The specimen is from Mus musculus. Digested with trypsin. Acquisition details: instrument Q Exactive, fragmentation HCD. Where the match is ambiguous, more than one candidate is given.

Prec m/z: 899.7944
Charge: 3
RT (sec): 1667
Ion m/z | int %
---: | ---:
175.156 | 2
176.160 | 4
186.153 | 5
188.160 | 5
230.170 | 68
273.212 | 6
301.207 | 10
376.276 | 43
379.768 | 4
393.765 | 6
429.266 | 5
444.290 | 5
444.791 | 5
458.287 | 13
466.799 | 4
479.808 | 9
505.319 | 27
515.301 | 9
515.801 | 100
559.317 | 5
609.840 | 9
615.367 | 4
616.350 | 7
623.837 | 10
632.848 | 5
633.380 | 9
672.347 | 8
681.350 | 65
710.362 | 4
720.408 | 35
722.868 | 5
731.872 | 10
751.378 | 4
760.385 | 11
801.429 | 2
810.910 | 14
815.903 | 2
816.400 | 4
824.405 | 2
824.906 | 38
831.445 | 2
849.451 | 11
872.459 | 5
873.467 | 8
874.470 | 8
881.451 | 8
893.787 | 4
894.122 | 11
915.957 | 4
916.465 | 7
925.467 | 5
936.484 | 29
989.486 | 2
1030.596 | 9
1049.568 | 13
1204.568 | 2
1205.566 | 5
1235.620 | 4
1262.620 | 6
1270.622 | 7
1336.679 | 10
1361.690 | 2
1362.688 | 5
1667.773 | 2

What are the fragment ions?
376.276: y1
505.319: y2
633.380: y3
720.408: y4
849.451: y5
936.484: y6
1049.568: y7
1235.620: y9
1336.679: y10
1667.773: y13
301.207: b1
429.266: b2
393.765: b3^2+
458.287: b4^2+
1030.596: b5
515.801: b5^2+
559.317: b6^2+
623.837: b7^2+
1361.690: b8
681.350: b8^2+
731.872: b9^2+
760.385: b10^2+
824.906: b11^2+
881.451: b12^2+
989.486: b14^2+
615.367: y3-H2O
616.350: y3-NH3
831.445: y5-H2O
672.347: b8-H2O^2+
722.868: b9-H2O^2+
751.378: b10-H2O^2+
815.903: b11-H2O^2+
816.400: b11-NH3^2+
915.957: b13-H2O^2+
273.212: a1
893.787: precursor-H2O^3+
894.122: precursor-NH3^3+
230.170: intact tag
916.465: b13-H2O^2+ isotope

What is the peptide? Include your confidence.
(+229.16)-AQK(+229.16)EDSEDTGELSESQEK(+229.16) [99%]

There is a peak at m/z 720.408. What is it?
It is y4 at m/z 720.408: the last 4 residues (SQEK), charge 1+.

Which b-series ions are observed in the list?
b1, b2, b3, b4, b5, b6, b7, b8, b9, b10, b11, b12 and b14.

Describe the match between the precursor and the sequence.
Calculated m/z: 899.7938; error: +0.6 ppm.